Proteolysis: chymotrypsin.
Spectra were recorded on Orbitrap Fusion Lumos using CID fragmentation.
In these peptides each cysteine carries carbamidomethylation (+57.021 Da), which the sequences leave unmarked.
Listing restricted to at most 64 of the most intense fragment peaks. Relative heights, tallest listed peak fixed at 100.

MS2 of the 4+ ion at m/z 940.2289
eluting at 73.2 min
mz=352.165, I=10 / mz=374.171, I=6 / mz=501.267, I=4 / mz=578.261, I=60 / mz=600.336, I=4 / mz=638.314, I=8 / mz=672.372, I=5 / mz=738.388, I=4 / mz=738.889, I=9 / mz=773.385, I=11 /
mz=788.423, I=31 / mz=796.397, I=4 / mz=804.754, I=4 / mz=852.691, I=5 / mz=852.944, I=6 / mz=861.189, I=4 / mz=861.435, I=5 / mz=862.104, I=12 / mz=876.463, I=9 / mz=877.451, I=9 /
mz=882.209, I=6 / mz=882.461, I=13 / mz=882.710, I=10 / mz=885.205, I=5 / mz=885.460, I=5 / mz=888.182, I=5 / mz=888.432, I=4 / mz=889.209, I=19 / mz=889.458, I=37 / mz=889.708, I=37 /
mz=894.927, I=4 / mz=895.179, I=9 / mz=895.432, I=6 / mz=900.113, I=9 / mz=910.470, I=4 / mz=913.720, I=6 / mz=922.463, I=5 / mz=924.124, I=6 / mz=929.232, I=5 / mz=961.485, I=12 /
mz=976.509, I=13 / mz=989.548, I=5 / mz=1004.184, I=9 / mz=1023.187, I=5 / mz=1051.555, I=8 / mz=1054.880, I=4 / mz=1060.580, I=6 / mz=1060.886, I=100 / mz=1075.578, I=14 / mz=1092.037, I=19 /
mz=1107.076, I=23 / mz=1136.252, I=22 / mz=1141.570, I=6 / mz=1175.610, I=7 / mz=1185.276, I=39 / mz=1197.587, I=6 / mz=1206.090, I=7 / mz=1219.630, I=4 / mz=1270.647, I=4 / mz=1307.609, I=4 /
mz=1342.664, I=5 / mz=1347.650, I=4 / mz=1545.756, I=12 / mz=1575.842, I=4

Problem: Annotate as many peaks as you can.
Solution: 352.17: y2 +FW, 578.26: y4 +PE, 876.46: y7 +KGI, 989.55: y8 +I, 1060.58: y9 +A, 1175.61: y10 +D, 1347.65: y12 +GD, 1545.76: y14 +PT, 773.39: y14(2+), 1092.04: y20(2+), 1141.57: y21(2+) +V, 1206.09: y22(2+) +E, 976.51: b8, 1075.58: b9 +V, 1219.63: b11 +GS, 738.89: b13(2+) +KE, 1575.84: b14 +V, 788.42: b14(2+), 1107.08: b20(2+), 738.39: b20(3+), 900.11: b25(3+), 961.49: b27(3+) +AI, 1004.18: b28(3+) +K, 1023.19: b29(3+) +G, 1060.89: b30(3+) +I, 1136.25: b32(3+) +PE, 1185.28: b33(3+) +F, 1197.59: y22-NH3(2+), 374.17: b3-H2O, 638.31: PPKEGE internal

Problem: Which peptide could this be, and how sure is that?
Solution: YVERSEIVVGSKEVPPKEGEPTGDDAIKGIPEFW
Confidence in the match: 99%

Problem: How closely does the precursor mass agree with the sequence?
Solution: Calc. m/z 940.2294, error -0.6 ppm.

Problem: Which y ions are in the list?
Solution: y2, y4, y7, y8, y9, y10, y12, y14, y20, y21 and y22.